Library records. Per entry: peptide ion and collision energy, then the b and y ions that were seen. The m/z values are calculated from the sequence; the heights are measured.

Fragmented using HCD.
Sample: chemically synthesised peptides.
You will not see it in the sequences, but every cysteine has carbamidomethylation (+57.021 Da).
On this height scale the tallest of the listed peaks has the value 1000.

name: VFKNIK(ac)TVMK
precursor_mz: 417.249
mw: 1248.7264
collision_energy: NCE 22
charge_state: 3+
MZ: [147.113,247.144,278.153,377.222,381.233,386.739,437.263,478.269,489.282,502.302,575.836,602.366,648.375,761.459,873.519,875.502]
rel_int: [40,40,40,20,10,20,10,110,10,520,1000,20,50,20,20,110]
annotation: ["y1","b2","y2","y3","y6 2+","b6 2+","b7 2+","y4","b4","y8 2+","y9 2+","b5","y5","y6","b7","y7"]

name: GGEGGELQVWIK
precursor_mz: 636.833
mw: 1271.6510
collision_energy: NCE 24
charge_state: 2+
MZ: [115.050,147.113,244.093,260.197,301.114,358.136,393.747,446.276,487.178,515.290,545.345,579.811,600.262,608.322,673.403,728.321,786.487,827.389,915.530,972.551,1013.469,1029.573,1126.553,1158.615]
rel_int: [350,760,530,600,290,120,10,1000,260,70,600,210,240,80,690,180,870,310,300,510,200,980,240,20]
annotation: ["b2","y1","b3","y2","b4","b5","y6 2+","y3","b6","y9 2+","y4","y10 2+","b7","y11 2+","y5","b8","y6","b9","y7","y8","b10","y9","b11","y10"]

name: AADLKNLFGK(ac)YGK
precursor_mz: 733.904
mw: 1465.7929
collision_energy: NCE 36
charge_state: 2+
MZ: [143.081,147.113,204.134,258.108,367.198,371.193,499.287,537.303,548.811,594.325,605.353,613.330,662.867,726.414,741.393,854.477,873.483,930.504,968.520,1096.615,1209.699]
rel_int: [230,150,310,1000,410,80,20,90,90,370,20,90,20,70,370,220,50,50,480,250,20]
annotation: ["b2","y1","y2","b3","y3","b4","b5","y4","y9 2+","y5","y10 2+","b6","y11 2+","b7","y6","y7","b8","b9","y8","y9","y10"]

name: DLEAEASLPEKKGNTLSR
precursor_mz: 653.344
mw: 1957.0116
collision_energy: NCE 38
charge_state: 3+
MZ: [175.119,229.118,262.151,358.161,375.235,388.225,429.198,452.272,476.283,516.793,565.320,590.326,592.296,621.862,647.347,665.378,700.896,765.418,775.442,800.936,865.458,903.537,1032.580,1129.632,1242.716,1329.749]
rel_int: [340,700,80,300,60,50,70,190,60,60,1000,70,20,110,530,130,180,140,490,130,90,260,120,960,60,30]
annotation: ["y1","b2","y2","b3","y3","y7 2+","b4","y8 2+","y4","y9 2+","y10 2+","y5","b11 2+","y11 2+","y6","y12 2+","y13 2+","y14 2+","y7","y15 2+","y16 2+","y8","y9","y10","y11","y12"]

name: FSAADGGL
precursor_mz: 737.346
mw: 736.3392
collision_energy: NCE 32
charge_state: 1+
MZ: [132.102,189.123,235.108,246.145,306.145,361.172,377.182,432.209,492.209,503.246]
rel_int: [250,278,833,333,1000,333,417,361,250,361]
annotation: ["y1","y2","b2","y3","b3","y4","b4","y5","b5","y6"]

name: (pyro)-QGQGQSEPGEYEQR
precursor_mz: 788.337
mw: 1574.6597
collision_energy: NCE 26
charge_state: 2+
MZ: [175.119,297.119,303.178,354.141,432.220,439.704,482.199,569.231,595.283,698.274,724.326,781.348,878.400,1007.443,1094.475,1279.555]
rel_int: [20,260,50,180,60,20,290,110,110,20,20,30,1000,100,230,10]
annotation: ["y1","b3","y2","b4","y3","y7 2+","b5","b6","y4","b7","y5","y6","y7","y8","y9","y11"]

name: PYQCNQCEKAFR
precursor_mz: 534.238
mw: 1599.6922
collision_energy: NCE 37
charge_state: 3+
MZ: [175.119,261.123,261.163,322.187,389.182,393.224,405.700,469.729,521.319,526.751,549.213,606.766,650.362,670.795,752.327,791.314,810.393,938.451,1052.494,1212.525]
rel_int: [511,337,22,446,239,1000,76,54,652,141,76,359,489,109,130,33,717,239,402,435]
annotation: ["y1","b2","y4 2+","y2","b3","y3","y6 2+","y7 2+","y4","y8 2+","b4","y9 2+","y5","y10 2+","y11 2+","b6","y6","y7","y8","y9"]

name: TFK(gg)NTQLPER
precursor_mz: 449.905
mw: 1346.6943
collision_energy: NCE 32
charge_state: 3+
MZ: [175.119,201.111,249.123,304.162,353.680,401.214,491.261,514.298,550.296,605.304,642.357,706.352,743.405,834.410,857.448]
rel_int: [370,160,60,130,70,1000,80,470,20,30,70,30,40,50,30]
annotation: ["y1","y3 2+","b2","y2","b5 2+","y3","b3","y4","y8 2+","b4","y5","b5","y6","b6","y7"]

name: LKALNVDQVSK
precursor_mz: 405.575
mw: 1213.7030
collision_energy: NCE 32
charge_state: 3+
MZ: [147.113,234.145,242.186,270.679,313.223,333.213,377.727,426.307,461.272,540.350,551.317,576.299,639.419,675.367,754.446,789.410,902.494]
rel_int: [320,1000,180,50,200,430,20,150,320,260,80,970,60,200,30,70,50]
annotation: ["y1","y2","b2","b5 2+","b3","y3","b7 2+","b4","y4","b5","y10 2+","y5","b6","y6","b7","y7","y8"]

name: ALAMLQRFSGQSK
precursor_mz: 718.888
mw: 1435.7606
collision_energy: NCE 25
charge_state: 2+
MZ: [147.113,185.128,234.145,256.166,387.206,419.225,591.308,626.827,653.325,809.426,931.518,937.485,1018.550,1050.569,1075.572,1203.630]
rel_int: [300,220,750,630,210,260,270,1000,210,180,200,260,250,550,160,630]
annotation: ["y1","b2","y2","b3","b4","y4","y10 2+","y11 2+","y6","y7","b8","y8","b9","y9","b10","b11"]

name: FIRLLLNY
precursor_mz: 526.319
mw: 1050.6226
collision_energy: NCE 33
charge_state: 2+
MZ: [182.081,261.160,265.676,296.124,322.218,378.760,409.208,417.261,530.345,643.429,756.513,791.477,870.556,904.561]
rel_int: [560,30,20,280,40,20,30,200,200,950,1000,180,830,30]
annotation: ["y1","b2","b4 2+","y2","b5 2+","b6 2+","y3","b3","b4","b5","b6","y6","b7","y7"]

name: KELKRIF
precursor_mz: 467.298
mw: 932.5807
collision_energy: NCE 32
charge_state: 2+
MZ: [166.086,258.145,279.170,328.216,338.729,371.229,384.758,403.250,435.271,563.366,655.425,676.450,805.493]
rel_int: [30,40,20,40,30,20,30,30,80,240,10,800,1000]
annotation: ["y1","b2","y2","b5 2+","y5 2+","b3","b6 2+","y6 2+","y3","y4","b5","y5","y6"]